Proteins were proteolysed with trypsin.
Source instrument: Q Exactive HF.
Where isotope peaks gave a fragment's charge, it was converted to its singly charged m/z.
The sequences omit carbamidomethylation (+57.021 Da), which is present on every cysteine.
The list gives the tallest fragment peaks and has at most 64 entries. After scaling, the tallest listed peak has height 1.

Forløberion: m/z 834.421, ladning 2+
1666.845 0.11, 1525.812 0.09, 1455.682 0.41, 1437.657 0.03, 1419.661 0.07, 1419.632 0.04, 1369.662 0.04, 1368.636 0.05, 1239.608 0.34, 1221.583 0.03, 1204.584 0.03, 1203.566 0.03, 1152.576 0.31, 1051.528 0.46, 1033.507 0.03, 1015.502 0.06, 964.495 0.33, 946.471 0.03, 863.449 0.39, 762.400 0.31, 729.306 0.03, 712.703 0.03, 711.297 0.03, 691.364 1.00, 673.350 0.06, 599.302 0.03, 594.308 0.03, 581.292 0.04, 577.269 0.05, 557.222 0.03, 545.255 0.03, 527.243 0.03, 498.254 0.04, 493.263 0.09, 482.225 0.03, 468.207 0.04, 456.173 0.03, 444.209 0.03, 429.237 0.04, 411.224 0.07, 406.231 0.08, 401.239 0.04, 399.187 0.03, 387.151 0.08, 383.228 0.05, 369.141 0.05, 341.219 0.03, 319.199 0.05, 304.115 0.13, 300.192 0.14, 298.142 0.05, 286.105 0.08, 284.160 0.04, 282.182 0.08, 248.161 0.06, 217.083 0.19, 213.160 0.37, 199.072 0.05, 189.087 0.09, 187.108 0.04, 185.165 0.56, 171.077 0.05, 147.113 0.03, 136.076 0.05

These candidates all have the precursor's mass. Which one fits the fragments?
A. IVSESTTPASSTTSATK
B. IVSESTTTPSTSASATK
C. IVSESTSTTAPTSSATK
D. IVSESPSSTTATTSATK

The answer is C, IVSESTSTTAPTSSATK. Count of matched b and y ions: 12 for A, 12 for B, 17 for C and 11 for D.

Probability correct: 0.99
Labelled peaks:
147.113 → y1
171.077 → int. ST-H2O
185.165 → a2
187.108 → int. VS
189.087 → int. ST
199.072 → int. SE-H2O
213.160 → b2
217.083 → int. SE
248.161 → y2
282.182 → b3-H2O
286.105 → int. SES-H2O
300.192 → b3
304.115 → int. SES
319.199 → y3
401.239 → a4
406.231 → y4
411.224 → b4-H2O
429.237 → b4
444.209 → int. PTSSA
493.263 → y5
498.254 → b5-H2O
545.255 → int. PTSSAT
594.308 → y6
599.302 → b6-H2O
673.350 → y7-H2O
691.364 → y7
762.400 → y8
863.449 → y9
964.495 → y10
1051.528 → y11
1152.576 → y12
1239.608 → y13
1455.682 → y15